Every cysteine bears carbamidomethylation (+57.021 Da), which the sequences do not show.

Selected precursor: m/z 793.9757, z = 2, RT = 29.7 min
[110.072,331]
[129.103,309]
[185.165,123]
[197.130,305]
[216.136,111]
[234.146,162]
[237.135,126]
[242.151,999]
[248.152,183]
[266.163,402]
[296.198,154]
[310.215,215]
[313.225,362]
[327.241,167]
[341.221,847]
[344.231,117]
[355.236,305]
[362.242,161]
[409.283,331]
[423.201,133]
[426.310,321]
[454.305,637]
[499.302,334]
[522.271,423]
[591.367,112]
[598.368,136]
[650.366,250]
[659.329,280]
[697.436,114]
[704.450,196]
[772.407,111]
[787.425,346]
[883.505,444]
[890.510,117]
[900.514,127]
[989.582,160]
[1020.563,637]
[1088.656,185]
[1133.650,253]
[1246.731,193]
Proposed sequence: GALVLIHGEVVHKSK
Reliability: 99%
Mods: none
Molecular formula: C72H123N21O19
Precursor error: +4.1 ppm
Intensity explained: 69%
Protein: Phytanoyl-CoA dioxygenase domain-containing protein 1 (PHYHD1, Q5SRE7)
Protein positions: 235-249
Species: Homo sapiens
Precursor neutral mass: 1585.937 Da
Residues the ladder does not order: G1-L3, G8-E9, S14-K15
Identified fragments:
  234.146 y(2)
  362.242 y(3)
  499.302 y(4)
  598.368 y(5)
  697.436 y(6)
  883.505 y(8)
  1020.563 y(9)
  1133.650 y(10)
  1246.731 y(11)
  242.151 b(3)
  341.221 b(4)
  454.305 b(5)
  704.450 b(7)
  890.510 b(9)
  989.582 b(10)
  1088.656 b(11)
  129.103 y(1)-H2O
  216.136 y(2)-H2O
  344.231 y(3)-H2O
  313.225 a(4)
  426.310 a(5)
  237.135 internal VH
  266.163 internal HK
  423.201 internal HGEV
  110.072 H immonium

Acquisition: The biological source of the sample is Homo sapiens. Digestion: trypsin. Dissociation method: HCD.